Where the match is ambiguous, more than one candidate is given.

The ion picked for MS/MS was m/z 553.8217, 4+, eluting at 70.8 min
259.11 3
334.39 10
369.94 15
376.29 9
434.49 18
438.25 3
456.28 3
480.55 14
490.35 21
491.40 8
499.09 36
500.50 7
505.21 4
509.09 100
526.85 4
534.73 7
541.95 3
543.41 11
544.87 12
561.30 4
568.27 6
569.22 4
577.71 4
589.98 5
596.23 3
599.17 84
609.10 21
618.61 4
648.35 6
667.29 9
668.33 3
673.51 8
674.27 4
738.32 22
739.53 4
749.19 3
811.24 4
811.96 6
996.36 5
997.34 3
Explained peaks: 376.29: y1 +K[TMT6plex], 490.35: y2 +N, 561.30: y3 +A, 648.35: y4 +S, 749.19: y5 +T, 480.55: y7²⁺ +PL, 509.09: y8²⁺ +G, 609.10: y10²⁺ +IS, 673.51: y11²⁺ +E, 568.27: b3 +[TMT6plex]-LPQ, 667.29: b4 +V, 334.39: b4²⁺, 738.32: b5 +A, 369.94: b5²⁺, 434.49: b6²⁺ +E, 996.36: b7 +E, 499.09: b7²⁺, 599.17: b9²⁺ +IS, 543.41: y9-H2O²⁺ or y3-H2O, 491.40: y2 isotope, 668.33: b4 isotope, 997.34: b7 isotope
Likeliest peptide: [TMT6plex]-LPQVAEEISGPLTSANK[TMT6plex]
Confidence in the match: 0.99
Molecular formula: C92[13C]8H168N22[15N]2O31
Monoisotopic mass: 2211.2516 Da
Error: +2.7 ppm
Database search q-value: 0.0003
Organism: Homo sapiens
Order not fixed by the main ion series: L1-Q3, I8-S9, P11-L12

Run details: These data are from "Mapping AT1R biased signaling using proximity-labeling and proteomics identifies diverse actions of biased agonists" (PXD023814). The material is from Homo sapiens. Conditions of this sample: material: cells (streptavidin-enriched proximity-labeled proteins); genotype: doxycycline-inducible AT1R-APEX overexpression; extract: biotin-streptavidin enrichment; method: TMT multiplexed labeling, Orbitrap. Protein cleavage by trypsin. For these spectra the fragmentation method was CID. Fragment tolerance: 0.5 m/z.